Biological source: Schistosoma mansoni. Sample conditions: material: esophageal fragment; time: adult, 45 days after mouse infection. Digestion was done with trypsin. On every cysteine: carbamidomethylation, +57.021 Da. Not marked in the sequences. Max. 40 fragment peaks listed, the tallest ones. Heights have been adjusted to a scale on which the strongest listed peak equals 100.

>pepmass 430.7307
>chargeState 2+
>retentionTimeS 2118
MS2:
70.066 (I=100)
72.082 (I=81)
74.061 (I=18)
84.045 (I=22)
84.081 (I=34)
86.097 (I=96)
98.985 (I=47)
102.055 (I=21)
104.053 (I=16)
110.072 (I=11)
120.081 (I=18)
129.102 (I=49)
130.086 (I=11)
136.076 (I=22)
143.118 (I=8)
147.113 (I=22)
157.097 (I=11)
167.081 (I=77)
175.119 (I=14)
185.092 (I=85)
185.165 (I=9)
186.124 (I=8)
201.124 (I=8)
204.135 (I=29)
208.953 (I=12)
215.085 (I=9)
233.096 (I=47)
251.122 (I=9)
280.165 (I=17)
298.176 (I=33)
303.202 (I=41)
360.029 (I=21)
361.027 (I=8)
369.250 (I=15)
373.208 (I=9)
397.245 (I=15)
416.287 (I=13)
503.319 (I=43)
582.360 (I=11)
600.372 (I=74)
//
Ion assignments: 147.11 y1, 204.14 y2, 303.20 y3, 416.29 y4, 503.32 y5, 600.37 y6, 129.10 y1-H2O, 130.09 y1-NH3, 186.12 y2-H2O, 582.36 y6-H2O, 102.06 a1, 233.10 a2, 157.10 int. VG, 167.08 int. PS-H2O, 185.09 int. PS, 201.12 int. SI, 280.17 int. PSI-H2O, 298.18 int. PSI, 397.25 int. PSIV, 70.07 P immonium, 72.08 V immonium, 84.05 E-H2O immonium, 84.08 K-NH3 immonium, 86.10 L/I immonium, 104.05 M immonium
Shortlist:
- EMPSIVGK [very high]
Modified residues: none | Calculated mass: 859.4473 Da | Precursor mass error: -0.6 ppm | Matched intensity: 81% | Protein match: Eh domain containing/past-1-related (A0A3Q0KCZ7) | Position in protein: 311-318 | Precursor neutral mass: 859.447 Da | Order not shown by the fragments: E1-M2